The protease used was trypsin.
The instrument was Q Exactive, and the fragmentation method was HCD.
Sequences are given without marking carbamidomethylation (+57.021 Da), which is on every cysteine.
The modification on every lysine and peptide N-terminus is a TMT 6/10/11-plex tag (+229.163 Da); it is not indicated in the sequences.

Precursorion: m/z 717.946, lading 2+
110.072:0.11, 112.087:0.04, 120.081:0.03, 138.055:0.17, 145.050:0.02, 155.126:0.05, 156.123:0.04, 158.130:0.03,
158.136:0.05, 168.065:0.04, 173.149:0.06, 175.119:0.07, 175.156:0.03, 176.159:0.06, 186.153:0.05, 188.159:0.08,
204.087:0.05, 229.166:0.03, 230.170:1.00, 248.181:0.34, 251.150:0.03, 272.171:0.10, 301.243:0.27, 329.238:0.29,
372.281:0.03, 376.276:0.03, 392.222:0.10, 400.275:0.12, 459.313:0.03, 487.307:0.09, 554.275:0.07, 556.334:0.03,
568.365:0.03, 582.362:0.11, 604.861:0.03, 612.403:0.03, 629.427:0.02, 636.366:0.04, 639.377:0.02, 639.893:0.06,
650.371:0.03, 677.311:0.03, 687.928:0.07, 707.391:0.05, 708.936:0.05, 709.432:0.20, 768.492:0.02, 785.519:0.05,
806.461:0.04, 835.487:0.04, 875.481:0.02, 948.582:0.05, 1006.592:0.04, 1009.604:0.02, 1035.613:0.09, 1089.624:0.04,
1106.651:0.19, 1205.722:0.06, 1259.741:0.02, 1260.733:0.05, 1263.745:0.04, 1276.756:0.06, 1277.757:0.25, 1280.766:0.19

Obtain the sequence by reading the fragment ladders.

With a charge of 2+, the precursor at m/z 717.946 amounts to 1433.877 Da as a neutral molecule.

In the y series, reading runs from the C-terminus and begins at water plus a proton (19.018):
y1 175.119: +156.101 = R
y2 272.171: +97.052 = P
y3 629.427: +357.256 = K(+229.16)
y? 785.519: +156.092 = a mass that would fit R, or G + V
y? 948.582: +163.063 = Y
y? 1035.613: +87.031 = S
y? 1106.651: +71.038 = A
From the final y ion to the full peptide (MH+): 328.23 = V with the terminal +229.16

For the b series, read from the N-terminus and start from a proton (1.007):
b1 329.238: +328.231 = V with the terminal +229.16
b2 400.275: +71.037 = A
b3 487.307: +87.032 = S
b4 650.371: +163.064 = Y
b5 707.391: +57.020 = G
b6 806.461: +99.070 = V
From: last b ion; to: whole peptide (MH+ - H2O); difference: 610.41 = a stretch of undetermined residues

The matched peptide is VASYGVKPR, calculated mass 1433.876 Da.

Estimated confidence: confident
Peak annotations: 112.087 [immonium R-NH3]; 175.119 [y1]; 230.170 [whole tag]; 272.171 [y2]; 301.243 [a1]; 329.238 [b1]; 372.281 [a2]; 400.275 [b2]; 459.313 [a3]; 487.307 [b3]; 582.362 [b7++]; 612.403 [y3-NH3]; 629.427 [y3]; 650.371 [b4]; 707.391 [b5]; 708.936 [parent-H2O++]; 709.432 [parent-NH3++]; 768.492 [y5-NH3]; 785.519 [y5]; 806.461 [b6]; 948.582 [y6]; 1035.613 [y7]; 1089.624 [y8-NH3]; 1106.651 [y8]